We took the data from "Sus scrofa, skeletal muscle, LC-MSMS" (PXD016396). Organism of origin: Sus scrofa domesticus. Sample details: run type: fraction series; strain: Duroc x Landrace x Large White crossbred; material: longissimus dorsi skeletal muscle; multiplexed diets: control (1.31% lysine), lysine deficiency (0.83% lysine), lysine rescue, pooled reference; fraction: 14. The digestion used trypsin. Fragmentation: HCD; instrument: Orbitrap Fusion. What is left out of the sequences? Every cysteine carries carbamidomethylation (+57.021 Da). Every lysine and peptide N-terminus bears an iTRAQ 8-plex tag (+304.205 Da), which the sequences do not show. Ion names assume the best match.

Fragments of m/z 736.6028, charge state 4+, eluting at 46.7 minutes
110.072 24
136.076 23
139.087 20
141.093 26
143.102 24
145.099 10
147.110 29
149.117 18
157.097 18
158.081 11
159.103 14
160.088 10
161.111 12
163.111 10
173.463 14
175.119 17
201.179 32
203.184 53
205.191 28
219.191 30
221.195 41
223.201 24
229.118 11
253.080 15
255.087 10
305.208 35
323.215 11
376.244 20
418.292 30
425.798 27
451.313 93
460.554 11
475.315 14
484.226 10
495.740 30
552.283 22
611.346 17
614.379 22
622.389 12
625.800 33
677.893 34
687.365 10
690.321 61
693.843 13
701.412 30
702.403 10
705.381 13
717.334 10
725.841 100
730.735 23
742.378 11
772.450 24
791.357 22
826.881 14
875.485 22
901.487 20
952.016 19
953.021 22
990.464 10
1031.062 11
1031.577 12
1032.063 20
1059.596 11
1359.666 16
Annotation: 451.313 (y1 +K), 614.379 (y2 +Y), 701.412 (y3 +S), 772.450 (y4 +A), 901.487 (y5 +E), 376.244 (b1 +A), 687.365 (b4 +SSH), 990.464 (b7 +STD), 495.740 (b7++), 552.283 (b8++ +L), 625.800 (b9++ +M[Oxidation]), 690.321 (b10++ +E), 725.841 (b11++ +A), 791.357 (b12++ +M), 826.881 (b13++ +A), 110.072 (immonium H), 136.076 (immonium Y)
First choice: ASSHSTDLM[Oxidation]EAMAM[Oxidation]GSVEASYK - very high, 98%
Modifications: oxidation on M9 and oxidation on M14; Molecular formula: C108[13C]14H199N31[15N]2O44S3; Intensity explained: 39%; Backbone bonds with an ion: 14 of 21; From protein: Multifunctional fusion protein (PKM, A0A8D0Y5R0); Position in protein: 1007-1028; Organism: Sus scrofa; Measured neutral mass: 2942.382 Da